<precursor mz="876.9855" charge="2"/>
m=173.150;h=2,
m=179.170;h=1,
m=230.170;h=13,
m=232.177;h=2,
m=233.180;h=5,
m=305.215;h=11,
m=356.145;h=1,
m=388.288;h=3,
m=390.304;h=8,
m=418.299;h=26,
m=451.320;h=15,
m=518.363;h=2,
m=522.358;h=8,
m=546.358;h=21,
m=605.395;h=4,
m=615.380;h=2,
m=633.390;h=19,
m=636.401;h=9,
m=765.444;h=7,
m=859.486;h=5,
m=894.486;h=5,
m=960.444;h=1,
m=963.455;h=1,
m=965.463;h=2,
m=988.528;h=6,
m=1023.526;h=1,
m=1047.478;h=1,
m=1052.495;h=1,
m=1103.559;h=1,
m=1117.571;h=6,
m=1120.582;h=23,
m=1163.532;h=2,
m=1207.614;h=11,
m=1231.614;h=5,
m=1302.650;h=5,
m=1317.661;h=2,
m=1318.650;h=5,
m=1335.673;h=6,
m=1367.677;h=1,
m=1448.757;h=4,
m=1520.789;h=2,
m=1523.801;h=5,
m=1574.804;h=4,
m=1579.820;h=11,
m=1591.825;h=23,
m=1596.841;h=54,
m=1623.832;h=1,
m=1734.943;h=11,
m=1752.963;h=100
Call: (tmtpro)-LQSPEEENAK(tmtpro)
Probability: 0.99
Molecular formula: C63[13C]14H127N15[15N]4O26
Precursor mass error: +0.8 ppm
Intensity explained: 68%
Backbone bonds with an ion: 9 of 9
Source protein: Band 4.1-like protein 3 isoform X1 (EPB41L3, A0A9F5MRV5)
Residues: 824-833
Protein's organism: Python bivittatus
Termini: one end was not made by the enzyme
Residues whose order the peaks leave open: none
Assignments: tag ion at 305.215, internal PEE at 356.145, a1 at 390.304, b1 at 418.299, y1 at 451.320, a2 at 518.363, y2 at 522.358, b2 at 546.358, a3 at 605.395, b3-H2O at 615.380, b3 at 633.390, y3 at 636.401, y4 at 765.444, b5 at 859.486, y5 at 894.486, b6 at 988.528, y6 at 1023.526, y7-NH3 at 1103.559, b7 at 1117.571, y7 at 1120.582, y8 at 1207.614, b8 at 1231.614, b9 at 1302.650, y9-H2O at 1317.661, y9-NH3 at 1318.650, y9 at 1335.673, p at 1752.963

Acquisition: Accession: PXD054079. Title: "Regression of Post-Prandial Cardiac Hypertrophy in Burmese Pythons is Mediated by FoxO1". Origin (species): Python bivittatus. Recorded for this sample: material: heart ventricle tissue; mixed: pooled feeding timepoints (TMT multiplex). The proteins were cleaved with trypsin. Instrument | Q Exactive HF-X. These are deconvoluted peaks, so an ion of higher charge, the precursor included, can appear at its 1+ m/z.